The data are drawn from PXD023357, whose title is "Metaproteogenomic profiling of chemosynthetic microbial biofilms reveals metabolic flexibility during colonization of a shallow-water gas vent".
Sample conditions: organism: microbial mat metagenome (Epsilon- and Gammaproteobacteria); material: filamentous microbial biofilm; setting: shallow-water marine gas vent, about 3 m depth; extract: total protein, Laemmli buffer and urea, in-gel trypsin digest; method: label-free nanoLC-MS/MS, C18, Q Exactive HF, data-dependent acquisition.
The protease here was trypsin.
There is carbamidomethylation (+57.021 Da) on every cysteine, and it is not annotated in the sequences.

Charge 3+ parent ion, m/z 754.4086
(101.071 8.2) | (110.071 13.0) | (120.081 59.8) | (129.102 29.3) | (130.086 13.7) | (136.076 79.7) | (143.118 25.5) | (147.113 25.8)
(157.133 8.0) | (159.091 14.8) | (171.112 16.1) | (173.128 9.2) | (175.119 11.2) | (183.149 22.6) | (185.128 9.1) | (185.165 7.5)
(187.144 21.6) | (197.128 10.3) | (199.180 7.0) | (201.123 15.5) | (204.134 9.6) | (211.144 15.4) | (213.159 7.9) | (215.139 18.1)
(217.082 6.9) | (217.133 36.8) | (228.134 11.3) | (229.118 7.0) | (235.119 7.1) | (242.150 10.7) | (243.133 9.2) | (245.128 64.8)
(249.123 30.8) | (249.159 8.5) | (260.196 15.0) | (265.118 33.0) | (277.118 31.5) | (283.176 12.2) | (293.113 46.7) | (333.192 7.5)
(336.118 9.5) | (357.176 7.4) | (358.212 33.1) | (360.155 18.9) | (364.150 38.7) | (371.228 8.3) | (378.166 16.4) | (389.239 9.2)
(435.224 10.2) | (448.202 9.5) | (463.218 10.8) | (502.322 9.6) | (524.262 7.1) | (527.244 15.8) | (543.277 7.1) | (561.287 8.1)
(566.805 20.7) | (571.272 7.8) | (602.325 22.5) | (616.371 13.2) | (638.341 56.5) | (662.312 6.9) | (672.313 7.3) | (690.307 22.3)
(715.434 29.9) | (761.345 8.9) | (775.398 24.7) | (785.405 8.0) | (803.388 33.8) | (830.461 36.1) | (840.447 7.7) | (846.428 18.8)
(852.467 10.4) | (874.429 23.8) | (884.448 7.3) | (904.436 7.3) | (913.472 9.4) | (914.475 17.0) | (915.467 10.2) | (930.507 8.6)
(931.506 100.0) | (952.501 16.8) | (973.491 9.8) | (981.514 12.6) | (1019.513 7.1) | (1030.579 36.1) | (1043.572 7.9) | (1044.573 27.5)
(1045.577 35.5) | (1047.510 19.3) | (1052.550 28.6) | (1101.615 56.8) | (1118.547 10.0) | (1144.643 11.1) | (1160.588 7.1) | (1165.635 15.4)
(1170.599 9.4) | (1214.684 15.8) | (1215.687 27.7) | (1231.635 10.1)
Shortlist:
1. FPIPGKEDYIAVTDVNLEIK - confident, 99%
Monoisotopic mass: 2260.1991 Da | Matched intensity: 44% | Backbone bonds with an ion: 14 of 19 | Neutral mass: 2260.204 Da
Peak assignments:
mz,ion
120.081,Imm-F
129.102,y1-H2O+
130.086,y1-NH3+
136.076,Imm-Y
147.113,y1+
217.133,a2+
245.128,b2+
260.196,y2+
283.176,internal PGK
357.176,internal NLE
358.212,b3+
371.228,y3-H2O+
389.239,y3+
463.218,internal DYIA
502.322,y4+
524.262,b9++
527.244,internal PGKED
616.371,y5+
690.307,internal PGKEDY
715.434,y6+
830.461,y7+
884.448,b8+
914.475,y8-NH3+
931.506,y8+
952.501,y17++
1019.513,a9+
1030.579,y9+
1047.510,b9+
1101.615,y10+
1160.588,b10+
1214.684,y11+
1231.635,b11+